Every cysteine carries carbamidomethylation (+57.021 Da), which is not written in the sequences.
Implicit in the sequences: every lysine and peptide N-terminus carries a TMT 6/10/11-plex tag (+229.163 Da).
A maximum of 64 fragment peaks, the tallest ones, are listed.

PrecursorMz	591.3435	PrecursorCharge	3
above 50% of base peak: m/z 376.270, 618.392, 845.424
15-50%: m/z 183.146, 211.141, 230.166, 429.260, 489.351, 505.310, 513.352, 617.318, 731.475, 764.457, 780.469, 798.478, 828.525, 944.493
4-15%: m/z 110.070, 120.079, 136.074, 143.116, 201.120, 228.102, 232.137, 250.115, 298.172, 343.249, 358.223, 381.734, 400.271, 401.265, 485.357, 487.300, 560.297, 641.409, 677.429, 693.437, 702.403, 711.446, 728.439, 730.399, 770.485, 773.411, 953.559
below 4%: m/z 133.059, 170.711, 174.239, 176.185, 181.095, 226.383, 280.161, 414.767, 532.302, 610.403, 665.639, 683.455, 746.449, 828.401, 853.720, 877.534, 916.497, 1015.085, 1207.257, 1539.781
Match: QAMGLDVPIIEK
Confidence in the match: 0.99
Chemical formula: C74[13C]8H140N16[15N]2O22S
Theoretical neutral mass: 1771.0319 Da
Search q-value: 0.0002
Organism: Mus musculus
Observed mass: 1771.009 Da
Order not fixed by the main ion series: none
Interpreted peaks: 376.270 y1; 505.310 y2; 618.392 y3; 731.475 y4; 828.525 y5; 414.767 y5^2+; 358.223 b1; 429.260 b2; 560.297 b3; 617.318 b4; 730.399 b5; 845.424 b6; 944.493 b7; 487.300 y2-H2O; 828.401 b6-NH3; 401.265 a2; 532.302 a3; 702.403 a5; 916.497 a7; 183.146 internal PI-CO; 211.141 internal PI; 230.166 whole tag

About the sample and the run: Sample species: Mus musculus. The proteins had been digested by trypsin. Spectra from Orbitrap Exploris 240, fragmentation method HCD.